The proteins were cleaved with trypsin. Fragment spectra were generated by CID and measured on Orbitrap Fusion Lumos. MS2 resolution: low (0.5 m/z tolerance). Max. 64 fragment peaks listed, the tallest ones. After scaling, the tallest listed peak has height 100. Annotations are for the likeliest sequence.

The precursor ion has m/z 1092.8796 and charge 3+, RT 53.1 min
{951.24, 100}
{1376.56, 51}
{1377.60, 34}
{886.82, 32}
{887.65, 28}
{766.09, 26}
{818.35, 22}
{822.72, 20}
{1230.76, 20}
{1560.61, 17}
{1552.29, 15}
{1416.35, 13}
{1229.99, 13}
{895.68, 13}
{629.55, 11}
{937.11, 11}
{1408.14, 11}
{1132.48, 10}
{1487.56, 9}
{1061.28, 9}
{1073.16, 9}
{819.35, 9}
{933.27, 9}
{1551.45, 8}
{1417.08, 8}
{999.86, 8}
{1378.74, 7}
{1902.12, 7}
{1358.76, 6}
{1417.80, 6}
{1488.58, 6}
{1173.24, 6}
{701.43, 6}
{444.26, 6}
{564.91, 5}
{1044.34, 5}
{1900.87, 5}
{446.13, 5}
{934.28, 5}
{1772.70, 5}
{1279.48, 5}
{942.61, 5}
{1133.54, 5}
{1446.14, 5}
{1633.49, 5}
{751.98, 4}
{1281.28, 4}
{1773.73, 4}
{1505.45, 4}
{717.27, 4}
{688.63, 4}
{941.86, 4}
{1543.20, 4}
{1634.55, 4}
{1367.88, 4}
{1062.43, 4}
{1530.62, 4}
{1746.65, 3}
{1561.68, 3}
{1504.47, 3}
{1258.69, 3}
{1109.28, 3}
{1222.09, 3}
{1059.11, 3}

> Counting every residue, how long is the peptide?
26 residues long.

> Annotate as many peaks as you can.
444.26 = y4 | 717.27 = y7 | 818.35 = y8 | 933.27 = y9 | 1061.28 = y10 | 1132.48 = y11 | 1279.48 = y12 | 1376.56 = y13 | 688.63 = y13²⁺ | 1746.65 = y16 | 1416.35 = y24²⁺ | 446.13 = b2 | 564.91 = b6²⁺ | 629.55 = b7²⁺ | 701.43 = b9²⁺ | 1530.62 = b10 | 766.09 = b10²⁺ | 822.72 = b11²⁺ | 886.82 = b12²⁺ | 1900.87 = b13 | 951.24 = b13²⁺ | 1073.16 = b15²⁺ | 1229.99 = b18²⁺ | 1417.08 = b22²⁺ | 1446.14 = b23²⁺ | 1551.45 = b25²⁺ | 1044.34 = y10-NH3 | 1487.56 = y14-NH3 | 1408.14 = b22-H2O²⁺ | 819.35 = y8 iso1 | 934.28 = y9 iso1 | 1062.43 = y10 iso1 | 1133.54 = y11 iso1 | 1377.60 = y13 iso1 | 1488.58 = y14-NH3 iso1

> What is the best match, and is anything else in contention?
(+229.16)-SEPVK(+229.16)EEGSELEQPFAQDTSSVGPDR (confidence 99%)

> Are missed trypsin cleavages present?
Cleavage did not occur after K5; the total is 1.

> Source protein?
Scaffold attachment factor B (SAFB, A0A4X1VQI6), residues 296 to 321 (shared; other genes: 10).

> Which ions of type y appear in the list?
y4, y7, y8, y9, y10, y11, y12, y13, y16 and y24.